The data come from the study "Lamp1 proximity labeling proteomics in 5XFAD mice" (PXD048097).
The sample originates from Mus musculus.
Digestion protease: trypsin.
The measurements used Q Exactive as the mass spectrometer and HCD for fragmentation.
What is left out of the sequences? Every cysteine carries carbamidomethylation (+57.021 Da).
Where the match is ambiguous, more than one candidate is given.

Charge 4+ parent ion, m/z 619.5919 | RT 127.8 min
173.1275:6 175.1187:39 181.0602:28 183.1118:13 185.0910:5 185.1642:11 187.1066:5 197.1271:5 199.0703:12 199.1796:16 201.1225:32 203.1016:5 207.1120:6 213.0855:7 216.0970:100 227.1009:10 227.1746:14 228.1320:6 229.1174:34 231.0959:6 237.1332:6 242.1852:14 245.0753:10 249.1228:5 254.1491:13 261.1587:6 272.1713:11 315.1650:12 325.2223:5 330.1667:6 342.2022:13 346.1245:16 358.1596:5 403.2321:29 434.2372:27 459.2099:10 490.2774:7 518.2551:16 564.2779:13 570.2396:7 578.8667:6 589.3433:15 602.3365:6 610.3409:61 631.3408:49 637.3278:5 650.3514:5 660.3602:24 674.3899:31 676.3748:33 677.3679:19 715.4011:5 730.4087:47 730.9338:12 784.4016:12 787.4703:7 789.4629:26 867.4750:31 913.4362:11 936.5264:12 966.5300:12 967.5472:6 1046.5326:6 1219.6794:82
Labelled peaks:
- y1, 175.12
- y3, 403.23
- y4, 518.26
- y5, 631.34
- y6, 730.41
- y7, 867.48
- y7^2, 434.24
- y8, 966.53
- y11, 1219.68
- y11^2, 610.34
- y12^2, 674.39
- y13^2, 730.93
- y14^2, 787.47
- b2, 216.10
- b3, 315.17
- b12^2, 677.37
- b2-NH3, 199.07
- int. LI-CO, 199.18
- int. VE-CO, 201.12
- int. ET-CO, 203.10
- int. ET-H2O, 213.09
- int. LI, 227.17
- int. QV, 228.13
- int. VE, 229.12
- int. ET, 231.10
- int. VH, 237.13
- int. LK, 242.19
- int. ED, 245.08
- int. PGV, 254.15
- int. VET, 330.17
- int. DLI, 342.20
- int. TED, 346.12
- int. EDL, 358.16
- int. VETE, 459.21
- int. PGVVH, 490.28
- int. PGVVHV, 589.34
Candidate sequences:
1. SQVETEDLILKPGVVHVIDIDR 0.99
Modified residues: none
Precursor mass error: +0.2 ppm
Intensity explained: 74%
Backbone bonds with an ion: 14 of 21
Protein's organism: Mus musculus
Observed mass: 2474.338 Da
Order not fixed by the main ion series: S1-Q2, E4-L8, G13-V14, I20-D21